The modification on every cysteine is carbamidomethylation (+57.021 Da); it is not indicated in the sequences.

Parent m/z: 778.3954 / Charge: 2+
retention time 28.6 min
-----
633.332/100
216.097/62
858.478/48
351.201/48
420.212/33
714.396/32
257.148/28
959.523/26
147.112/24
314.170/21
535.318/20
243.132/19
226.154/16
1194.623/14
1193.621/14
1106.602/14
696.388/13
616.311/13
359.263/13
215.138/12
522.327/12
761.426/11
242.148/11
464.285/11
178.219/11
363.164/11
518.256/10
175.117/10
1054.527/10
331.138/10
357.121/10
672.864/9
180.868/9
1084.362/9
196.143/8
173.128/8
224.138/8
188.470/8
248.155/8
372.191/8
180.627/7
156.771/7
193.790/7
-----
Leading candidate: TNFSFTPKPNFGAK - 99%
Calculated monoisotopic mass: 1554.7831 Da
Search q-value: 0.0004
From protein: Uncharacterized conserved protein UCP016719 (Fjoh_4816, A5FAF7)
Location: 297-310
Organism: Flavobacterium johnsoniae
Residues whose order the peaks leave open: T1-N2, P9-A13
Peaks accounted for: 147.11 (y1) | 216.10 (b2) | 226.15 (PK internal) | 363.16 (b3) | 616.31 (y6-NH3) | 633.33 (y6) | 761.43 (y7) | 858.48 (y8) | 959.52 (y9) | 1106.60 (y10) | 1193.62 (y11) | 1194.62 (y11 M+1)

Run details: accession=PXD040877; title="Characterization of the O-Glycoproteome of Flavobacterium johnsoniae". Sample from Flavobacterium johnsoniae UW101. Recorded for this sample: strain: UW101; material: soluble fraction; extract: SDS-PAGE gel bands, trypsin digest. The digesting enzyme was trypsin. Instrument used: Orbitrap Fusion Lumos.